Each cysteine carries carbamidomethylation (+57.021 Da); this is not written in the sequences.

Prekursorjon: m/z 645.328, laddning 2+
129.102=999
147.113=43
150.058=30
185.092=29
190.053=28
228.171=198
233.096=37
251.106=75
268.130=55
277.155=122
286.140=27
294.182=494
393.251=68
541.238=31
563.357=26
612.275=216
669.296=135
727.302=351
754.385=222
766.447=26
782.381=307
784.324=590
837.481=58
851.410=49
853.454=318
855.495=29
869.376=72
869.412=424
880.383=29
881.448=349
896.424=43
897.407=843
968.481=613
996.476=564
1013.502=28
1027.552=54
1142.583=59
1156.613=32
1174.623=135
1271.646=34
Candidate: DGPRDADGIVKF
Certainty: 0.99
PTMs: none
Elemental formula: C56H88N16O19
Share of listed intensity explained: 61%
Bonds covered: 7 of 11
From protein: Protein disulfide-isomerase (pdi-3, G5ED07)
Peak annotations: 228.17 is internal-VK, 277.16 is y(2)-NH3, 286.14 is internal-DGI, 294.18 is y(2), 393.25 is y(3), 541.24 is b(5), 563.36 is y(5), 612.28 is b(6), 727.30 is b(7), 784.32 is b(8), 869.41 is a(9), 880.38 is b(9)-NH3, 897.41 is b(9), 968.48 is a(10), 996.48 is b(10), 1156.61 is y(11)-H2O, 1174.62 is y(11)

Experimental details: The sample derives from Caenorhabditis elegans. The sample: strain: syp-4::ha(ie29); gfp::cosa-1(meIs8); genotype: HA-tagged SYP-4, GFP-tagged COSA-1; material: meiotic nuclei from germline; time: young adult (48 hours after L1); medium: peptone-enriched nematode growth medium with E. coli OP50; treatment: bait: anti-HA antibody (SYP-4::HA); extract: anti-HA immunoprecipitation, in-gel digestion. Peptides were produced with chymotrypsin as the protease.